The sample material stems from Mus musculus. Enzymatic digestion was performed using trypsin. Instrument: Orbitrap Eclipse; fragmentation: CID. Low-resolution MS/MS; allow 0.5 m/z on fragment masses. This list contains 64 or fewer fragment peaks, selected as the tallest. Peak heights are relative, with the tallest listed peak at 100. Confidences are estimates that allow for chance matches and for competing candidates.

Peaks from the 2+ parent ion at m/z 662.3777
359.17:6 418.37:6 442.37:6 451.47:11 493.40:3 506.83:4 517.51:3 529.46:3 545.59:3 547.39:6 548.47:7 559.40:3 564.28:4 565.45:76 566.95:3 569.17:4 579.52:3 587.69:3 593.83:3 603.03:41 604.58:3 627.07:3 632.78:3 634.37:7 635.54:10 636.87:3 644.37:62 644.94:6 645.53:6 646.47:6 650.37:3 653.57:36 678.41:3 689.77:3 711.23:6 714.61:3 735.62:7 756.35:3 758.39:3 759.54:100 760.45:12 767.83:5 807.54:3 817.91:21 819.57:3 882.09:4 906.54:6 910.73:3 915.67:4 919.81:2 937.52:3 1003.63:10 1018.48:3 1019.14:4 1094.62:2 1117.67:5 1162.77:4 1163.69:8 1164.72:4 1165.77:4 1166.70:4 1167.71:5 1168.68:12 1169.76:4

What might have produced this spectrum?
[TMTpro]-IVEIPFNST
Probability correct: 0.99

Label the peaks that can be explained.
b1 418.37, b2 517.51, y5-H2O 547.39, y5 565.45, b3 646.47, precursor-H2O++ 653.57, y6 678.41, b4 759.54, b4 isotope 760.45, y8 906.54, b6 1003.63, b7 1117.67

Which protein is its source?
Sodium/potassium-transporting ATPase subunit alpha-1 (Atp1a1, Q8VDN2), residues 477 to 485.

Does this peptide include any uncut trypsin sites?
None were missed.

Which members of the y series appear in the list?
y5, y6 and y8.